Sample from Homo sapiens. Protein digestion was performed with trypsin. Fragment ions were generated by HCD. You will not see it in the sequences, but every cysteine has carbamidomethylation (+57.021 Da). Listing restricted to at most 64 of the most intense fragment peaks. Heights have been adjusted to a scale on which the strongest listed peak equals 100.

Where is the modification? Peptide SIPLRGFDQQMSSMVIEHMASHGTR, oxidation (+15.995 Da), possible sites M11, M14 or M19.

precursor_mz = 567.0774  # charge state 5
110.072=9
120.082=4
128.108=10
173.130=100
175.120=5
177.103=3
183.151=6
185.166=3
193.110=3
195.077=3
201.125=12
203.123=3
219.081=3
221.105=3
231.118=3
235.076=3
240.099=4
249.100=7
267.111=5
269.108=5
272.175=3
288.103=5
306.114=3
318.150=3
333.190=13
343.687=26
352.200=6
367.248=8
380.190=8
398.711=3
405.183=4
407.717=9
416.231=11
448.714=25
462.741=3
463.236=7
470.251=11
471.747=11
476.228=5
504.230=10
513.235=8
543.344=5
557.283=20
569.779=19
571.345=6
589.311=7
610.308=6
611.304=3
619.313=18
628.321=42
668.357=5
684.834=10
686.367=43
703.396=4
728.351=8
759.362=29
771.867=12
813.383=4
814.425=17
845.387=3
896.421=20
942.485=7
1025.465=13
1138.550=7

Site = M11; peptide = SIPLRGFDQQM(ox)SSMVIEHMASHGTR. For y12^2 at 684.834, y13^2 at 728.351 and y14^2 at 771.867, M11 gives a match and placement on M14 gives none. The evidence from y8^2 at 448.714, y7 at 759.362 and y8 at 896.421 fits M11 and not M19.

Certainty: high, 99%
Peak identities:
H immonium 110.07
F immonium 120.08
a2 173.13
y1 175.12
b2 201.13
internal MV-28 203.12
internal SM 219.08
internal MV 231.12
internal M(ox)S 235.08
internal EH-18 249.10
internal EH 267.11
internal HM 269.11
internal SSM-18 288.10
internal SSM 306.11
internal SMV 318.15
y3 333.19
internal PLR 367.25
y10^3 380.19
internal SSMV 405.18
y8^2 448.71
y4 470.25
internal RGFD 476.23
y9-18^2 504.23
y9^2 513.24
y5 557.28
y10^2 569.78
y6-18 610.31
y11^2 619.31
y6 628.32
y12^2 684.83
internal PLRGFD 686.37
y13^2 728.35
y7 759.36
y14^2 771.87
y15-64^2 813.38
y15^2 845.39
y8 896.42
y9 1025.47
y10 1138.55